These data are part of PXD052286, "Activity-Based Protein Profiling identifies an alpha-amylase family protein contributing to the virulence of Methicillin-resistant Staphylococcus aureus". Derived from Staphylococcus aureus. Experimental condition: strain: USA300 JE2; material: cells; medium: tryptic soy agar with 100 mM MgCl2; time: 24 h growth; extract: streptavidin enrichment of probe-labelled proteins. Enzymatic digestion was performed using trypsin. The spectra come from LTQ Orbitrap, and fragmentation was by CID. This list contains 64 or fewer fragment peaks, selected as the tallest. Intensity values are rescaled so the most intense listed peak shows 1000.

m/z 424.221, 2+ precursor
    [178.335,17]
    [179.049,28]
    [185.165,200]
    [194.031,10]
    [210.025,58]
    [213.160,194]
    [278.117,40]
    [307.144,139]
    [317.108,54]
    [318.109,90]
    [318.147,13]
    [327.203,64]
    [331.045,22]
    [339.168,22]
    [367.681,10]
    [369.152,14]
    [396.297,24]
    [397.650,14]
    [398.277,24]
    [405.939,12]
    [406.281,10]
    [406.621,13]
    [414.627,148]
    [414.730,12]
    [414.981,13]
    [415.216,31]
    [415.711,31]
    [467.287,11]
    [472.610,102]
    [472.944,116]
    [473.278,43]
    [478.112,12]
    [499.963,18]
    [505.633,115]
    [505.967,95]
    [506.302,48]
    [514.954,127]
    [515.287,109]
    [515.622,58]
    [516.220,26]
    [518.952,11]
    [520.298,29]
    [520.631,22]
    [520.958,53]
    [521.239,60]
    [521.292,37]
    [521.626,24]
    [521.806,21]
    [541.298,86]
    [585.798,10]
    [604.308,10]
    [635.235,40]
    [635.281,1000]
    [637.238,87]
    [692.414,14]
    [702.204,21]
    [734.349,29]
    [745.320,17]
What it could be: {"LVNVDC[Carbamidomethyl]K": 0.75}
Observed mass: 846.427 Da
Ion assignments: y2+ = 307.144; y4+ = 521.239; y5+ = 635.281; y5++ = 318.147; y6+ = 734.349; y6++ = 367.681; b2+ = 213.160; b3+ = 327.203; b5+ = 541.298; a2+ = 185.165; p-H2O++ = 415.216; p-NH3++ = 415.711